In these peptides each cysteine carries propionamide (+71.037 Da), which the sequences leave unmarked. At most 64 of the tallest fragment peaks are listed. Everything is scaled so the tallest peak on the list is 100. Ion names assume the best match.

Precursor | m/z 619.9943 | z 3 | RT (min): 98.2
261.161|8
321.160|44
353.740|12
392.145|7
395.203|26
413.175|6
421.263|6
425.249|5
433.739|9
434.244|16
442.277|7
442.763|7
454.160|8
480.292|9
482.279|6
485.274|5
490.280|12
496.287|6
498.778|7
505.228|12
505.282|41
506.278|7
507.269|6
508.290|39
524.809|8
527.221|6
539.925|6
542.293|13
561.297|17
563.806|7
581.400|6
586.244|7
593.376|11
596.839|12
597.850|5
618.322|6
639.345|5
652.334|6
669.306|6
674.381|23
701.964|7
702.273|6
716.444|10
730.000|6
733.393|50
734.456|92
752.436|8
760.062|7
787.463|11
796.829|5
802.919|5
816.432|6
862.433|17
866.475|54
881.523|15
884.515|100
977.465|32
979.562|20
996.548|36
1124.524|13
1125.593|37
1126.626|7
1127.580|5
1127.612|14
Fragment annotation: 321.160: y2 +CK | 434.244: y3 +I | 505.282: y4 +A | 733.393: y6 +ID | 862.433: y7 +E | 977.465: y8 +D | 1124.524: y9 +F | 395.203: b4 | 508.290: b5 +I | 734.456: b7 +II | 881.523: b8 +F | 996.548: b9 +D | 498.778: b9^2 | 1125.593: b10 +E | 490.280: b5-H2O | 716.444: b7-H2O | 480.292: a5 | 261.161: int. IF | 392.145: int. FDE | 505.228: int. IFDE
Best hit: SGLHIIIFDEIDAICK (prob. 99%)
Modified residues: only the fixed ones
Molecular formula: C84H136N20O25S
Calculated mass: 1856.9706 Da
Mass error: -5.1 ppm
Share of listed intensity explained: 51%
Bonds covered: 9 of 15
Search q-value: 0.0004
Source protein: Vesicle-fusing ATPase (NSF, P46459)
Protein positions: 320-335

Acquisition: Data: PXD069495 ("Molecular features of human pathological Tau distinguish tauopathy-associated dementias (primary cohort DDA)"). Sampled organism(s): Homo sapiens. Conditions of this sample: material: cerebral cortex; clinical group: chronic traumatic encephalopathy; extract: sarkosyl-insoluble fraction. Digestion of the proteins employed trypsin. Source instrument: timsTOF Pro.